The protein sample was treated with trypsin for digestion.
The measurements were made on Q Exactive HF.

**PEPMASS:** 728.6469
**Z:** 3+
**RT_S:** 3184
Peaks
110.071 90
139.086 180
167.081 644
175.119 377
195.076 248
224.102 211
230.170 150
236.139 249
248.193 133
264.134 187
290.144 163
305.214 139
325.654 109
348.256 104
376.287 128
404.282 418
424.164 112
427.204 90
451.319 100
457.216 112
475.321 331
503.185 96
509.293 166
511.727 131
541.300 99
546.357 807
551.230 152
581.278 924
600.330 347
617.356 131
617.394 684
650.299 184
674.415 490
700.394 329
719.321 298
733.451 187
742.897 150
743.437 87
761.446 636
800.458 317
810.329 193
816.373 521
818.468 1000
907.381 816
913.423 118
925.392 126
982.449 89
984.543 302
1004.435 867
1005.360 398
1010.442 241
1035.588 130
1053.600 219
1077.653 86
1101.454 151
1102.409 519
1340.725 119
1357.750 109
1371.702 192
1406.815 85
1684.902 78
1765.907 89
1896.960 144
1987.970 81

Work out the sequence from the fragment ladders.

The precursor ion (m/z 728.6469, charge 3+) has a neutral mass of 2182.919 Da.

Series: y; read from: C-terminus; start: water plus a proton (19.018):
y1 175.119: +156.101 = R
y2 290.144: +115.025 = D
y3 427.204: +137.060 = H
y5 581.278: +154.074 = tentatively G + P, order unknown
y(n) 1005.360: +424.082 = a gap, not read here
y(n) 1102.409: +97.049 = P
Whole peptide (MH+) minus the last y ion: 1081.52 = a gap, not read here

b series, read from the N-terminus, starting from a proton (1.007):
b1 404.282: +403.275 = V with the terminal +304.21
b2 475.321: +71.039 = A
b3 546.357: +71.036 = A
b4 617.394: +71.037 = A
b5 674.415: +57.021 = G
b6 761.446: +87.031 = S
b7 818.468: +57.022 = G

Across the two ladders, b 818.468 to the complement of y 1102.409: 264.06 = a gap, not read here

Putting the steps together: (+304.21)-VAAAGSG[264.06]P[424.082][154.074]HDR. This is not a full sequence.

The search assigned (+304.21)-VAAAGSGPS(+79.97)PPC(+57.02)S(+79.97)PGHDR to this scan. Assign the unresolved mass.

PS(+79.97) accounts for the 264.06 gap (calc. 264.051).
PC(+57.02)S(+79.97) accounts for the 424.082 gap (calc. 424.082).
PG accounts for the 154.074 gap (calc. 154.074).
Its calculated mass is 2182.919 Da, and the precursor gives 2182.919.

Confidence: 99%
What each peak is: [(175.119, "y1"), (290.144, "y2"), (427.204, "y3"), (581.278, "y5"), (1005.360, "y8"), (503.185, "y8^2+"), (1102.409, "y9"), (404.282, "b1"), (475.321, "b2"), (546.357, "b3"), (617.394, "b4"), (674.415, "b5"), (761.446, "b6"), (818.468, "b7"), (650.299, "y6-98"), (325.654, "y6-98^2+"), (810.329, "y7-98"), (907.381, "y8-98"), (1004.435, "y9-98"), (743.437, "b6-18"), (800.458, "b7-18"), (984.543, "b9-98"), (376.287, "a1"), (733.451, "a6"), (110.071, "H immonium"), (305.214, "cleaved tag")]